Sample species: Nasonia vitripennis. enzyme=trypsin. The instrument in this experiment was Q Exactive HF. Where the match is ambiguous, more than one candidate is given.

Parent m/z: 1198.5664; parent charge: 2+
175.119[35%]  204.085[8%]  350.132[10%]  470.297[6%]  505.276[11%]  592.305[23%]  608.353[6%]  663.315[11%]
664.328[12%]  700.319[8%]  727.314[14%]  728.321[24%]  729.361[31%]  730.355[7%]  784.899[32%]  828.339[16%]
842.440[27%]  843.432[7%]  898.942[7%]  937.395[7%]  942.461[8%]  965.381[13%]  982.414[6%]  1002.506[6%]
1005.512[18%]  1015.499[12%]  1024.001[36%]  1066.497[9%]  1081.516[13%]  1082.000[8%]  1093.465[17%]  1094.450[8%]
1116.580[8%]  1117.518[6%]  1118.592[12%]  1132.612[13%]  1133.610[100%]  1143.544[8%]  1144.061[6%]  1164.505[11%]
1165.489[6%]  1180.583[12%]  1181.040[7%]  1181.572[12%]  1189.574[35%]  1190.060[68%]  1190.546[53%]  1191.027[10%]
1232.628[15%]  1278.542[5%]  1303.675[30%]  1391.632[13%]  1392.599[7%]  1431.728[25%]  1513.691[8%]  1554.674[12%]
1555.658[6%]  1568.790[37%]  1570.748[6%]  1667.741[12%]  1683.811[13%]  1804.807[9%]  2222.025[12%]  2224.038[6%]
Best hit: YADYSLDHQANLYLHSSKDR 0.99
Molecular formula: C105H154N30O35
Calculated mass: 2395.1193 Da
Precursor error: -0.4 ppm
Matched intensity: 59%
Bond coverage: 16 of 19
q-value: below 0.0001
From protein: Apolipophorins (100120378, A0A7M7G5E8)
Residues: 2115-2134
Species: Nasonia vitripennis
Observed mass: 2395.118 Da
Ion assignments:
m/z 1190.06: parent-NH3++
m/z 1568.79: y13+
m/z 1024.00: y17++
m/z 1189.57: parent-H2O++
m/z 175.12: y1+
m/z 784.90: y13++
m/z 729.36: y6+
m/z 1303.68: y11+
m/z 842.44: y7+
m/z 1431.73: y12+
m/z 592.31: y5+
m/z 1005.51: y8+
m/z 1093.47: b9+
m/z 828.34: b7+
m/z 1232.63: y10+
m/z 965.38: b8+
m/z 1081.52: y18++
m/z 1391.63: b12+
m/z 1683.81: y14+
m/z 1667.74: b14+
m/z 2222.03: b19+
m/z 1118.59: y9+
m/z 1554.67: b13+
m/z 1015.50: y17-NH3++
m/z 505.28: y4+
m/z 1164.51: b10+
m/z 350.13: b3+
m/z 1804.81: b15+
m/z 942.46: y16++
m/z 898.94: y15++
m/z 1278.54: b11+